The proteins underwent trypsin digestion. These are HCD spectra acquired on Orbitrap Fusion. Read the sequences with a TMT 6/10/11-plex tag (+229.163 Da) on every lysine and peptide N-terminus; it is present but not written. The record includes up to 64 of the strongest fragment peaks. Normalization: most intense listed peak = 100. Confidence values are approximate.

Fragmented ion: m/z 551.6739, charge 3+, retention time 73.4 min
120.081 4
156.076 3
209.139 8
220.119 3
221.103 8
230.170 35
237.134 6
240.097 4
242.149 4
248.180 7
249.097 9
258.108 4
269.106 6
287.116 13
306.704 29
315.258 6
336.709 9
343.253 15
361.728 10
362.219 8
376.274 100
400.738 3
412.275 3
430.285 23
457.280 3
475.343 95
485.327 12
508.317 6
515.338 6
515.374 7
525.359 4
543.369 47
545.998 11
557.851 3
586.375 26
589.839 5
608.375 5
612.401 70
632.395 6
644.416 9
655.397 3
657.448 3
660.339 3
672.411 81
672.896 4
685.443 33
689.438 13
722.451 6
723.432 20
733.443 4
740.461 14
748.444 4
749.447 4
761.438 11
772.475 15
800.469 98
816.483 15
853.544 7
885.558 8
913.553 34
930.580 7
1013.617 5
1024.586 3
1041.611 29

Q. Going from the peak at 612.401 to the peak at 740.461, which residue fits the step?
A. The step is 128.060; glutamine (Q) has residue mass 128.059 and matches it.

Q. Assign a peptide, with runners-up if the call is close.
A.
- LSLEQLQHVK (secure)

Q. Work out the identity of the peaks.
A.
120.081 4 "?"
156.076 3 "?"
209.139 8 "internal-HV-CO"
220.119 3 "?"
221.103 8 "?"
230.170 35 "whole tag"
237.134 6 "internal-HV"
240.097 4 "internal-EQ-H2O"
242.149 4 "internal-QL"
248.180 7 "?"
249.097 9 "?"
258.108 4 "internal-EQ"
269.106 6 "?"
287.116 13 "?"
306.704 29 "y3++"
315.258 6 "a1"
336.709 9 "?"
343.253 15 "b1"
361.728 10 "?"
362.219 8 "y4-NH3++"
376.274 100 "y1"
400.738 3 "?"
412.275 3 "b2-H2O"
430.285 23 "b2"
457.280 3 "?"
475.343 95 "y2"
485.327 12 "?"
508.317 6 "?"
515.338 6 "?"
515.374 7 "a3"
525.359 4 "b3-H2O"
543.369 47 "b3"
545.998 11 "parent-NH3+++"
557.851 3 "?"
586.375 26 "?"
589.839 5 "b8++"
608.375 5 "?"
612.401 70 "y3"
632.395 6 "?"
644.416 9 "a4"
655.397 3 "?"
657.448 3 "?"
660.339 3 "?"
672.411 81 "b4"
672.896 4 "?"
685.443 33 "?"
689.438 13 "?"
722.451 6 "y4-H2O"
723.432 20 "y4-NH3"
733.443 4 "?"
740.461 14 "y4"
748.444 4 "?"
749.447 4 "?"
761.438 11 "?"
772.475 15 "a5"
800.469 98 "b5"
816.483 15 "?"
853.544 7 "y5"
885.558 8 "a6"
913.553 34 "b6"
930.580 7 "?"
1013.617 5 "a7"
1024.586 3 "b7-NH3"
1041.611 29 "b7"

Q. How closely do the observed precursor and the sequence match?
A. Error in ppm: -1.7 (calculated m/z 551.6748).

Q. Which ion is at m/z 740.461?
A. m/z: 740.461 | Ion: y4 | Description: the last 4 residues (QHVK), charge 1+

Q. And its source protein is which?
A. Probable arginine--tRNA ligase, mitochondrial (ArgRS-m, Q8SXK2), residues 376 to 385.

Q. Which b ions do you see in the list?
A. b1, b2, b3, b4, b5, b6, b7 and b8.